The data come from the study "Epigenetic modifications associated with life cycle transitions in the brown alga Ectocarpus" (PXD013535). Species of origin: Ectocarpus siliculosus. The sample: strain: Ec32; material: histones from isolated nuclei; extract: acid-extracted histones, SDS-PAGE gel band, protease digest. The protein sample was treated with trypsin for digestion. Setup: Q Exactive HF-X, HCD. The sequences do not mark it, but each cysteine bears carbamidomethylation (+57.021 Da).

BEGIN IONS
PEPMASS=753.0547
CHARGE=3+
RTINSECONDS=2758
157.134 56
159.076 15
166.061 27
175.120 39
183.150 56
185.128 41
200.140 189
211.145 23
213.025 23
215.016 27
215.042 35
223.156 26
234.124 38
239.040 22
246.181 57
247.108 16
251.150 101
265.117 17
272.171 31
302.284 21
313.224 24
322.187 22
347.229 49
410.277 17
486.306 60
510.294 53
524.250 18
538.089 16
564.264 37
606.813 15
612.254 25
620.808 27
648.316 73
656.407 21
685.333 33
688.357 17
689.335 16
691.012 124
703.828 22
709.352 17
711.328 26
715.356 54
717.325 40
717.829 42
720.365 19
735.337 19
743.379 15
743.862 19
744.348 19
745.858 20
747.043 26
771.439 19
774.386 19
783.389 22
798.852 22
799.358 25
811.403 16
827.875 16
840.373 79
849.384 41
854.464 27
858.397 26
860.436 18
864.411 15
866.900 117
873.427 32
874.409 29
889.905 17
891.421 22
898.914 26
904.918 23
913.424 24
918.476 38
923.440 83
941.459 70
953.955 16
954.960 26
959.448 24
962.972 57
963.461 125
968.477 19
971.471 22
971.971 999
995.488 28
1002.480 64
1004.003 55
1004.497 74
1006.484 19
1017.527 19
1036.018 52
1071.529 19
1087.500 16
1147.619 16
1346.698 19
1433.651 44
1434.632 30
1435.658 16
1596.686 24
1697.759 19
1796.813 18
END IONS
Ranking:
1. LHATDVHHTDIVM[Oxidation]DAVPLTR - 90%
PTMs: oxidation on M13
Molecular formula: C97H157N29O31S
Calculated mass: 2256.1321 Da
Precursor error: +4.5 ppm
Matched intensity: 17%
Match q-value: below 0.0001
Observed mass: 2256.142 Da
Order not shown by the fragments: T4-D5, V6-H7, T9-D10, A15-V16, P17-T19
Ions assigned:
* 175.12 = y1+
* 223.16 = a2+
* 251.15 = b2+
* 322.19 = b3+
* 486.31 = y4+
* 564.26 = b10++
* 620.81 = b11++
* 656.41 = y6+
* 715.36 = y19+++
* 743.86 = b13++
* 747.04 = precursor-H2O+++
* 771.44 = y7+
* 774.39 = b7+
* 827.88 = b15-H2O++
* 860.44 = y15++
* 918.48 = y8+
* 968.48 = y17++
* 995.49 = y18-NH3++
* 1004.00 = y18++
* 1004.50 = y18++ iso1
* 1017.53 = y9+
* 1346.70 = y12+